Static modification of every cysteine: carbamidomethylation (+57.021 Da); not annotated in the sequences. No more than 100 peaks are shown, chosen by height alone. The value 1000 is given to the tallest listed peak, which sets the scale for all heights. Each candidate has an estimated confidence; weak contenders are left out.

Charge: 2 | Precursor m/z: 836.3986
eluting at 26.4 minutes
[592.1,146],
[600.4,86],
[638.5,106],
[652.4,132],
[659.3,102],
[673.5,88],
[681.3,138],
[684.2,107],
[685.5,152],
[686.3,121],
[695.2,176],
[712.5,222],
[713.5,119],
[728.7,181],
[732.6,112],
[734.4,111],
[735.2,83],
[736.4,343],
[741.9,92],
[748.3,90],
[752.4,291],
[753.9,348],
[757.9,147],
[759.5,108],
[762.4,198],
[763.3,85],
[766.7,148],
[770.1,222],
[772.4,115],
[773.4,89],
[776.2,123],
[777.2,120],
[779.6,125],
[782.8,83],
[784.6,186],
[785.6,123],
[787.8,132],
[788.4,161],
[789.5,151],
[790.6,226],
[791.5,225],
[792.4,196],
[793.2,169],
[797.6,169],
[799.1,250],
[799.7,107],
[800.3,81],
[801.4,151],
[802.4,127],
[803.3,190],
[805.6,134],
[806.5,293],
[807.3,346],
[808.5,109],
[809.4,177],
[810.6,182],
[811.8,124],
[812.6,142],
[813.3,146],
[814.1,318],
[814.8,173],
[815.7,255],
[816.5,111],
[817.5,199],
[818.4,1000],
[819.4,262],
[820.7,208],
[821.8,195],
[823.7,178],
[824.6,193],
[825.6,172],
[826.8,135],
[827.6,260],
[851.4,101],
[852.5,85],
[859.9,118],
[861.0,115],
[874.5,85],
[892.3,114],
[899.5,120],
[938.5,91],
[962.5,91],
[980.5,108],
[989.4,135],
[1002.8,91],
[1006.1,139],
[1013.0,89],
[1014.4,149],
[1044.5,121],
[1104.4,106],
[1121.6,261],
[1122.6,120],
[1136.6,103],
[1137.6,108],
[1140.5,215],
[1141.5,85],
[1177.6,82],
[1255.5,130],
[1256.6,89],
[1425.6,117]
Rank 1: SLSEDCEVGGYKVTK - 99%
Modified residues: only the fixed ones | Molecular formula: C70H114N18O27S | Theoretical neutral mass: 1670.7822 Da | Error: +0.3 ppm | Share of listed intensity explained: 13% | Bonds covered: 8 of 14 | Protein match: Cytochrome P450 4V2 (Cyp4v2, Q9DBW0) | Location: 401-415 | Taxon: Mus musculus | Precursor neutral mass: 1670.783 Da | Stretches of unproven order: S1-L2, S3-E4, Y11-K15
Labelled peaks: 638.5 is y5, 695.2 is y6, 736.4 is y13^2+, 752.4 is y7, 803.3 is b7-H2O, 827.6 is precursor-H2O^2+, 851.4 is y8, 980.5 is y9, 1140.5 is y10, 1141.5 is y10 iso1, 1255.5 is y11, 1256.6 is y11 iso1

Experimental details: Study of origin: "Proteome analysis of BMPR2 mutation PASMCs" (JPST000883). Organism(s): Mus musculus. Experimental condition: material: pulmonary artery smooth muscle cells; genotype: BMPR2 mutant, PERK conditional knockout; treatment: hypoxia. The digesting enzyme was trypsin. Mass spectrometer: Orbitrap Fusion ETD. The fragment scans are low resolution (about ±0.5 m/z).